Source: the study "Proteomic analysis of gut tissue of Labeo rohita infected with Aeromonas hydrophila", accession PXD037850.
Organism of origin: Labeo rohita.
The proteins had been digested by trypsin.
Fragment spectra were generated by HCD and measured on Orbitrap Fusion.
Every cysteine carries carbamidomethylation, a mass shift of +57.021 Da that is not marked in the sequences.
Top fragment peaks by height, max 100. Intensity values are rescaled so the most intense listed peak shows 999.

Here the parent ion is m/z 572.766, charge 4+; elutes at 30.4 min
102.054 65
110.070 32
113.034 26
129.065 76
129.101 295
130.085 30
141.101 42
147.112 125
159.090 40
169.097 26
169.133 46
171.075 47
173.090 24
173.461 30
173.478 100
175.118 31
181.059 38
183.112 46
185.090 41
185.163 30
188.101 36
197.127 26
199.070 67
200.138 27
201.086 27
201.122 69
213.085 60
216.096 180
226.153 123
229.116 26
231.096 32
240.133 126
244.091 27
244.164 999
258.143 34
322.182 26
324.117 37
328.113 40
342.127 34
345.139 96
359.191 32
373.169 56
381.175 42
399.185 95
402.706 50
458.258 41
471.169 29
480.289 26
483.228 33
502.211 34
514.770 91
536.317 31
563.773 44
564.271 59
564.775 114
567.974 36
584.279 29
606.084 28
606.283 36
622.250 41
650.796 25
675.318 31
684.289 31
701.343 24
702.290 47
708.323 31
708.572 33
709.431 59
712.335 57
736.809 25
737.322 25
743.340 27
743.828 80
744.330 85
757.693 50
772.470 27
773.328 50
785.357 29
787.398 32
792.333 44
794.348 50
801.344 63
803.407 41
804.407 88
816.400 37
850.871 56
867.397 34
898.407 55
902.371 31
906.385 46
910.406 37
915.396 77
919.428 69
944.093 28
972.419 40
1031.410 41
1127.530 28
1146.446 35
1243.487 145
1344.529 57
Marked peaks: 244.164 y2, 129.101 y1-18, 216.096 b2, 147.112 y1, 226.153 y2-18, 345.139 b3, 744.330 y13(2+) isotope, 743.828 y13(2+), 199.070 b2-17, 102.054 imm. E, 373.169 KED internal, 794.348 y14(2+), 458.258 VEKT internal, 328.113 b3-17, 324.117 PDE-18 internal, 816.400 y7, 188.101 a2, 342.127 PDE internal, 502.211 EKED internal, 359.191 y3, 130.085 y1-17, 471.169 PDEE internal, 785.357 b7-17, 1127.530 y10-18, 736.809 b13(2+), 701.343 b6
Possible identities:
* TNEVEKTPDEEAEAEKEDPK | 90%
Modifications: none
Theoretical neutral mass: 2287.0339 Da
Source protein: Non-histone chromosomal HMG-14A-like protein (ROHU_018352, A0A498NC31)
Residues: 64-83
Protein's organism: Labeo rohita
Measured neutral mass: 2287.035 Da